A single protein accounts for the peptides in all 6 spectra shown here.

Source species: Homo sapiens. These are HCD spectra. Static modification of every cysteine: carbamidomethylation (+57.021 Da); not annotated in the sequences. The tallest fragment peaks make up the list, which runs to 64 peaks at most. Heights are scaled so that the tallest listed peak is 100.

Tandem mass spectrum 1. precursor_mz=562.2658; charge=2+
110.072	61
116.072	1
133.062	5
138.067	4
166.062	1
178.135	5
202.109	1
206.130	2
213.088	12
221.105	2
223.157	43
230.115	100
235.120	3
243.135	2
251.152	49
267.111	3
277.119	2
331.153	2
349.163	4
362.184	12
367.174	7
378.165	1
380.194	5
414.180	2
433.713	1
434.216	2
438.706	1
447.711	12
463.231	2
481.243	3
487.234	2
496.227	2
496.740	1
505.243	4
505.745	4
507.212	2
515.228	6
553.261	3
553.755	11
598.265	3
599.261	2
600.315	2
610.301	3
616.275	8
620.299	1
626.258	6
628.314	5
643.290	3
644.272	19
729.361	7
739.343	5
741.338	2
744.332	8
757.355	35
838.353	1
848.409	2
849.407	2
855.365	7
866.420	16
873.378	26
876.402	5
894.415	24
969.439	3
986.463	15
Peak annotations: immonium H = 110.072 | y1 = 133.062 | y2-NH3 = 213.088 | a2 = 223.157 | y2 = 230.115 | HP internal = 235.120 | LE internal = 243.135 | b2 = 251.152 | EH internal = 267.111 | FE internal = 277.119 | y3-H2O = 349.163 | b3-H2O = 362.184 | y3 = 367.174 | ETF internal = 378.165 | b3 = 380.194 | FEH internal = 414.180 | b7-H2O^2+ = 438.706 | b7^2+ = 447.711 | b4-H2O = 463.231 | b4 = 481.243 | b8-H2O^2+ = 487.234 | ETFE internal = 507.212 | TFEH internal = 515.228 | parent-H2O^2+ = 553.261 | parent-NH3^2+ = 553.755 | a5 = 600.315 | b5-H2O = 610.301 | y5-NH3 = 626.258 | b5 = 628.314 | y5 = 643.290 | a6 = 729.361 | b6-H2O = 739.343 | y6 = 744.332 | b6 = 757.355 | y7-H2O = 855.365 | a7 = 866.420 | y7 = 873.378 | b7-H2O = 876.402 | b7 = 894.415 | y8-NH3 = 969.439 | y8 = 986.463
Assignment: HLETFEHPN [0.99]

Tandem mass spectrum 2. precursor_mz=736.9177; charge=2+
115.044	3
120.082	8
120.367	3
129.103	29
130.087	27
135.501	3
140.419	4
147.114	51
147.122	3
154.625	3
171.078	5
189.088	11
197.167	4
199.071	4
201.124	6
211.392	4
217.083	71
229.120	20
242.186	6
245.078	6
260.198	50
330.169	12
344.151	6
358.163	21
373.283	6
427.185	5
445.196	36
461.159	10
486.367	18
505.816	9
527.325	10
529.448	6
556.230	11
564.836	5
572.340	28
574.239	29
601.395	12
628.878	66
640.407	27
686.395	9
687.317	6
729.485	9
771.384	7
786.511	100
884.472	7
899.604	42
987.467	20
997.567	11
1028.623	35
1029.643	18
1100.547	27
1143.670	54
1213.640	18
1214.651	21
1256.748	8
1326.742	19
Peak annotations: y1-H2O = 129.103 | y1-NH3 = 130.087 | y1 = 147.114 | a2 = 189.088 | b2-H2O = 199.071 | DI-CO internal = 201.124 | b2 = 217.083 | DI internal = 229.120 | y2-H2O = 242.186 | DE internal = 245.078 | y2 = 260.198 | b3 = 330.169 | IDE internal = 358.163 | y3 = 373.283 | b4-H2O = 427.185 | b4 = 445.196 | y4 = 486.367 | y9-H2O^2+ = 505.816 | b5-H2O = 556.230 | y10^2+ = 572.340 | b5 = 574.239 | y5 = 601.395 | y11^2+ = 628.878 | y12^2+ = 686.395 | b6 = 687.317 | y6 = 729.485 | y7 = 786.511 | y8 = 899.604 | b9 = 987.467 | b10 = 1100.547 | y10 = 1143.670 | b11 = 1213.640 | b11 isotope = 1214.651 | y11 = 1256.748 | b12 = 1326.742
Assignment: TDIDELGKDLLLK [0.99]

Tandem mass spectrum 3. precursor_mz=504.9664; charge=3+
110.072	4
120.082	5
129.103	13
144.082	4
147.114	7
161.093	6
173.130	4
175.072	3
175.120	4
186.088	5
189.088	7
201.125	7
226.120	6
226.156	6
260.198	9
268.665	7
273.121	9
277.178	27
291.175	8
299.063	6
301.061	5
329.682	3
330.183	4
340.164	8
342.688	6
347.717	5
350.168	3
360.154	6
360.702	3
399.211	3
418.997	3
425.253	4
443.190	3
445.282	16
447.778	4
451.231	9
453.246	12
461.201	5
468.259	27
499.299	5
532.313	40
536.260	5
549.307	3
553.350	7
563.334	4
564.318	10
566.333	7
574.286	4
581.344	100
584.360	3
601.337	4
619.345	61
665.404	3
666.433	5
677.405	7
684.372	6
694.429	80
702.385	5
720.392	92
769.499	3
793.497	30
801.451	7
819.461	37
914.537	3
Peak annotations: y1-H2O = 129.103 | y1 = 147.114 | TS-CO internal = 161.093 | VT-CO internal = 173.130 | SS internal = 175.072 | GQ internal = 186.088 | TS internal = 189.088 | VT internal = 201.125 | b4-NH3^2+ = 226.120 | b2 = 226.156 | y2 = 260.198 | SGQ internal = 273.121 | b5^2+ = 291.175 | PQN internal = 340.164 | b6^2+ = 347.717 | SSGQ internal = 360.154 | y7^2+ = 360.702 | y4 = 445.282 | b8^2+ = 447.778 | b4-NH3 = 451.231 | PQNI internal = 453.246 | b4 = 468.259 | y5 = 532.313 | a5 = 553.350 | b5-H2O = 563.334 | b5-NH3 = 564.318 | PQNIL internal = 566.333 | b5 = 581.344 | y6-H2O = 601.337 | y6 = 619.345 | PQNILV internal = 665.404 | a6 = 666.433 | b6-NH3 = 677.405 | b6 = 694.429 | y7-H2O = 702.385 | y7 = 720.392 | b7 = 793.497 | y8-H2O = 801.451 | y8 = 819.461 | y9-H2O = 914.537
Assignment: KPQNILVTSSGQIK [0.99]

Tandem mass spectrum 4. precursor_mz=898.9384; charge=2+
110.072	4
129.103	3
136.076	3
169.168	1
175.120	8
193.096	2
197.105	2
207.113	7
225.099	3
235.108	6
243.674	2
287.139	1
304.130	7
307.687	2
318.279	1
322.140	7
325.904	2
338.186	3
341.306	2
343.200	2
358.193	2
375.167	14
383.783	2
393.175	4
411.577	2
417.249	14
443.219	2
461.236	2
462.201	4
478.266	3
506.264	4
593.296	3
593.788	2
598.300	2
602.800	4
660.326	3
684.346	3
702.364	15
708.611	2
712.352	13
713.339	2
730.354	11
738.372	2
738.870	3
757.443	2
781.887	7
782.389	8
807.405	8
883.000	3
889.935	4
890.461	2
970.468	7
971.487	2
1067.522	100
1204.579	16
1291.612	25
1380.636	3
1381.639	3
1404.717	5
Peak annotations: immonium H = 110.072 | immonium Y = 136.076 | y1 = 175.120 | SH-CO internal = 197.105 | a2 = 207.113 | SH internal = 225.099 | b2 = 235.108 | y2-NH3 = 287.139 | b3-H2O = 304.130 | b3 = 322.140 | LSH internal = 338.186 | b4-H2O = 375.167 | b4 = 393.175 | y3 = 417.249 | a5 = 478.266 | b5 = 506.264 | b6 = 593.296 | y9-H2O^2+ = 593.788 | y9^2+ = 602.800 | a7 = 702.364 | b7-H2O = 712.352 | b7 = 730.354 | y12^2+ = 738.372 | y12^2+ isotope = 738.870 | y13^2+ = 781.887 | y13^2+ isotope = 782.389 | y6 = 807.405 | parent-H2O^2+ = 889.935 | y7 = 970.468 | y8 = 1067.522 | y9 = 1204.579 | y10 = 1291.612 | b12 = 1380.636 | b12 isotope = 1381.639
Assignment: AYSALSHPYFQDLER [0.99]

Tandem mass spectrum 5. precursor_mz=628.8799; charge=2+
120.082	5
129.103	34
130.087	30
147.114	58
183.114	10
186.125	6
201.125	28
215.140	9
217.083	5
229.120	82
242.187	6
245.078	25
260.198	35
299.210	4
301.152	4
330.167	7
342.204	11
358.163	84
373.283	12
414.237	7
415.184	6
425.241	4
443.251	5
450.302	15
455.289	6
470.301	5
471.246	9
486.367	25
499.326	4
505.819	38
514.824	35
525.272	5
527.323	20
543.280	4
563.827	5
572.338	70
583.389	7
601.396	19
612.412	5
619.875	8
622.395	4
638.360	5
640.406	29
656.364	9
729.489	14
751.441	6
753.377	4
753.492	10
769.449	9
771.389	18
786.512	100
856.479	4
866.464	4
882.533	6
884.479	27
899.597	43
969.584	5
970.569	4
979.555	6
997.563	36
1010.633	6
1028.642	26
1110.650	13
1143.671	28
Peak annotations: y1-H2O = 129.103 | y1-NH3 = 130.087 | y1 = 147.114 | GK internal = 186.125 | a2 = 201.125 | DE-CO internal = 217.083 | b2 = 229.120 | y2-H2O = 242.187 | DE internal = 245.078 | y2 = 260.198 | LGK internal = 299.210 | GKD internal = 301.152 | a3 = 330.167 | DLL internal = 342.204 | b3 = 358.163 | y3 = 373.283 | LGKD internal = 414.237 | DELG internal = 415.184 | a4 = 443.251 | y8^2+ = 450.302 | DLLL internal = 455.289 | KDLL internal = 470.301 | b4 = 471.246 | y4 = 486.367 | y9-H2O^2+ = 505.819 | y9^2+ = 514.824 | y10-NH3^2+ = 563.827 | y10^2+ = 572.338 | y5-H2O = 583.389 | y5 = 601.396 | parent-H2O^2+ = 619.875 | b6-H2O = 638.360 | b6 = 656.364 | y6 = 729.489 | b7-H2O = 753.377 | b7 = 771.389 | y7 = 786.512 | a8 = 856.479 | b8-H2O = 866.464 | b8 = 884.479 | y8 = 899.597 | b9-H2O = 979.555 | b9 = 997.563 | y9-H2O = 1010.633 | y9 = 1028.642 | b10 = 1110.650 | y10 = 1143.671
Assignment: IDELGKDLLLK [0.99]

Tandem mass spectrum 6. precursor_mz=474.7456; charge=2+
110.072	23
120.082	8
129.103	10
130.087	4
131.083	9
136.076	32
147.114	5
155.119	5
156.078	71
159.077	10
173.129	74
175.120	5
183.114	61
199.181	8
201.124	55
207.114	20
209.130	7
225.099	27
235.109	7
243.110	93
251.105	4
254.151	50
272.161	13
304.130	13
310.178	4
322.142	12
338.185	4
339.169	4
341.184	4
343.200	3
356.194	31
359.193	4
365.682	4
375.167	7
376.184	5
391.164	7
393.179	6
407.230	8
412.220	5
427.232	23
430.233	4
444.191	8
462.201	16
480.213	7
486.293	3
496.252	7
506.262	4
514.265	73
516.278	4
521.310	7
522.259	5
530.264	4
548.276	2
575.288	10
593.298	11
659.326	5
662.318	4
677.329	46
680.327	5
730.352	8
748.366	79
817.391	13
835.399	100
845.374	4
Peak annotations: immonium H = 110.072 | SA-CO internal = 131.083 | immonium Y = 136.076 | y1 = 156.078 | SA internal = 159.077 | a2 = 173.129 | b2-H2O = 183.114 | b2 = 201.124 | AY-CO internal = 207.114 | y2-H2O = 225.099 | AY internal = 235.109 | y2 = 243.110 | YS internal = 251.105 | b3-H2O = 254.151 | b3 = 272.161 | SAY-H2O internal = 304.130 | SAY internal = 322.142 | y3-H2O = 338.185 | y6^2+ = 339.169 | y3 = 356.194 | SALS internal = 359.193 | y7-H2O^2+ = 365.682 | AYSA internal = 393.179 | y4 = 427.232 | y5-H2O = 496.252 | y5 = 514.265 | b5 = 522.259 | b6-H2O = 575.288 | b6 = 593.298 | y6 = 677.329 | y7-H2O = 730.352 | y7 = 748.366 | y8-H2O = 817.391 | y8 = 835.399
Assignment: ISAYSALSH [0.99]

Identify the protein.
Cyclin-dependent kinase 6 (CDK6, Q00534).

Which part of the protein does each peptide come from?
HLETFEHPN (67-75), KPQNILVTSSGQIK (147-160), TDIDELGKDLLLK (267-279), IDELGKDLLLK (269-279), ISAYSALSH (289-297), AYSALSHPYFQDLER (291-305).

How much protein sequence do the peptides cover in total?
Coverage by residue: 53 of 326 (16%).